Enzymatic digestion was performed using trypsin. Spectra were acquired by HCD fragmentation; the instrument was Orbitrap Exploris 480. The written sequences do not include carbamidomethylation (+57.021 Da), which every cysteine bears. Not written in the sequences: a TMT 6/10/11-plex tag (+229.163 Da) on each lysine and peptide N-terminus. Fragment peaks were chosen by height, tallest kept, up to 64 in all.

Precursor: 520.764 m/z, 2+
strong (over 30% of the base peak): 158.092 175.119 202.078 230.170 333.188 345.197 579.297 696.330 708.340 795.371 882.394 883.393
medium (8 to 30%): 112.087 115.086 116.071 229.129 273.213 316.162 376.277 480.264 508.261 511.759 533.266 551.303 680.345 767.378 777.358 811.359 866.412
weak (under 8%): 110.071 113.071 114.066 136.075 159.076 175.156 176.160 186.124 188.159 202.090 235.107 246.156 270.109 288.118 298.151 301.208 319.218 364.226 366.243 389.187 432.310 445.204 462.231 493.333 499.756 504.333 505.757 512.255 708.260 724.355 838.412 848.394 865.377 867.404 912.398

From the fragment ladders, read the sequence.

The precursor at m/z 520.764, charge 2+, has a neutral mass of 1039.513 Da.

y series, C-terminal end first, starting from the mass of water plus a proton (19.018):
y1 175.119: +156.101 = R
y2 246.156: +71.037 = A
y3 333.188: +87.032 = S
y4 462.231: +129.043 = E
y5 533.266: +71.035 = A
y6 696.330: +163.064 = Y
From: last y ion; to: whole peptide (MH+); difference: 344.19 = D with the terminal +229.16

Stepping through the b ions from the N-terminus, beginning from a proton (1.007):
b1 345.197: +344.190 = D with the terminal +229.16
b2 508.261: +163.064 = Y
b3 579.297: +71.036 = A
b4 708.340: +129.043 = E
b5 795.371: +87.031 = S
b6 866.412: +71.041 = A
Delta mass, final b ion to full peptide (MH+ minus water): 156.10 = R

matched_peptide = DYAESAR; calculated_mass = 1039.514 Da.

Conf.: 99%
Fragment annotation: 175.119 [y1] | 708.340 [b4] | 696.330 [y6] | 230.170 [cleaved tag] | 795.371 [b5] | 579.297 [b3] | 158.092 [y1-NH3] | 333.188 [y3] | 345.197 [b1] | 508.261 [b2] | 777.358 [b5-H2O] | 511.759 [precursor-H2O++] | 680.345 [a4] | 229.129 [y2-NH3] | 112.087 [imm. R-NH3] | 866.412 [b6] | 533.266 [y5] | 316.162 [y3-NH3] | 767.378 [a5] | 480.264 [a2] | 551.303 [a3] | 838.412 [a6] | 848.394 [b6-H2O] | 246.156 [y2] | 136.075 [imm. Y] | 159.076 [int. SA] | 462.231 [y4] | 512.255 [precursor-NH3++] | 445.204 [y4-NH3] | 235.107 [int. YA] | 288.118 [int. AES] | 270.109 [int. AES-H2O]